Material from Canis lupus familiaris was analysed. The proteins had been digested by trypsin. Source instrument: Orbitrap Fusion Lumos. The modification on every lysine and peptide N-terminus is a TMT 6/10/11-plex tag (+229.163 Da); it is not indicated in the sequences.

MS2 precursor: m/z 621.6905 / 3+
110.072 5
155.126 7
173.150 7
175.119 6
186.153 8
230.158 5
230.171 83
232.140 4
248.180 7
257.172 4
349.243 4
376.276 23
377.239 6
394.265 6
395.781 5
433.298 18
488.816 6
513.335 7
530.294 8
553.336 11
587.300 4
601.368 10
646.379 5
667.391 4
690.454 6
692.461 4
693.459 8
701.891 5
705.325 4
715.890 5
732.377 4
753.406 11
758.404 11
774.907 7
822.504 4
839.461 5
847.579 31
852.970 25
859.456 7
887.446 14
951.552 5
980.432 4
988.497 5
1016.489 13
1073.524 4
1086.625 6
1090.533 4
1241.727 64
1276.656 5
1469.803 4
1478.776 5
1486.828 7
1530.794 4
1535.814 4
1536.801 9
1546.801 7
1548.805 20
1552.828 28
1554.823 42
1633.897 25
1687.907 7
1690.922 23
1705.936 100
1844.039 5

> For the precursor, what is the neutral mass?
1862.050 Da; that is (m/z − 1.00728) times 3.

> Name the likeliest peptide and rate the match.
FH[Oxidation]VEEEGKGK [90%]

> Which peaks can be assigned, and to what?
230.17 -> whole tag, 847.58 -> y4, 376.28 -> y1, 433.30 -> y2, 887.45 -> b5, 1016.49 -> b6, 758.40 -> b4, 553.34 -> y6 2+, 601.37 -> a3, 530.29 -> b2, 1486.83 -> y9, 859.46 -> a5, 377.24 -> b1, 488.82 -> y5 2+, 988.50 -> a6, 110.07 -> imm(H), 715.89 -> b8 2+, 395.78 -> y3 2+, 667.39 -> y8 2+, 349.24 -> a1

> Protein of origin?
Phosphoglycerate kinase (PGK1, A0A8C0Z0D9), residues 124 to 133 (not unique: other genes encoding it, 1).

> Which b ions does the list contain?
b1, b2, b4, b5, b6 and b8.